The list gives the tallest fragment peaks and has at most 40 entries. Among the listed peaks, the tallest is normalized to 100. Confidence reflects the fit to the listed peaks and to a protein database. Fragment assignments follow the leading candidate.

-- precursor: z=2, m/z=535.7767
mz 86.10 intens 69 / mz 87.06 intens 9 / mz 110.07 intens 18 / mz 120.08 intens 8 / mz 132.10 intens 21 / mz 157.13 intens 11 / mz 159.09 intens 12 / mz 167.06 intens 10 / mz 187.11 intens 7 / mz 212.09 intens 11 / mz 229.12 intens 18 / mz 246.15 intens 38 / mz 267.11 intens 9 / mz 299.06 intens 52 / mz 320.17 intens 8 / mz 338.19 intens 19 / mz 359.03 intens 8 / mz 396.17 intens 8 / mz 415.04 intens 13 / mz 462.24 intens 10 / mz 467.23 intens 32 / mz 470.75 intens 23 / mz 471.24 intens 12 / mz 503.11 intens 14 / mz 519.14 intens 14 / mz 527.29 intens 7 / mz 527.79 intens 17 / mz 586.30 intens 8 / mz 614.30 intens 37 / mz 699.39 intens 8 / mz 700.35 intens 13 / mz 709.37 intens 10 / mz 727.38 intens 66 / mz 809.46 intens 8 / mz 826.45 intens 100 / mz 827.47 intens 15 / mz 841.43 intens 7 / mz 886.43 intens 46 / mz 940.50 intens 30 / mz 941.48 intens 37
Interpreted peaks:
* 86.10 = immonium L/I
* 886.43 = y7
* 132.10 = y1
* 110.07 = immonium H
* 700.35 = y6
* 159.09 = immonium W
* 157.13 = a2
Call: AIWSGWTHL
Conf.: strong
Theoretical neutral mass: 1069.5345 Da; Precursor mass error: +4.0 ppm; Cleavages seen: 3 of 8; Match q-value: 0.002; From protein: Secretion-regulating guanine nucleotide exchange factor (SERGEF, Q9UGK8); Observed mass: 1069.539 Da; Residues whose order the peaks leave open: A1-I2, S4-H8

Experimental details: The specimen is from Homo sapiens. Recorded for this sample: run type: fraction series; strain: SK-N-MC expressing HLA-A*02:01; material: cells; health: Ewing sarcoma; treatment: untreated; extract: HLA class I peptides (bb7.2 immunoprecipitation); fraction: 7. The spectra come from peptides that were not subjected to protease digestion. Note that the instrument was Orbitrap Fusion.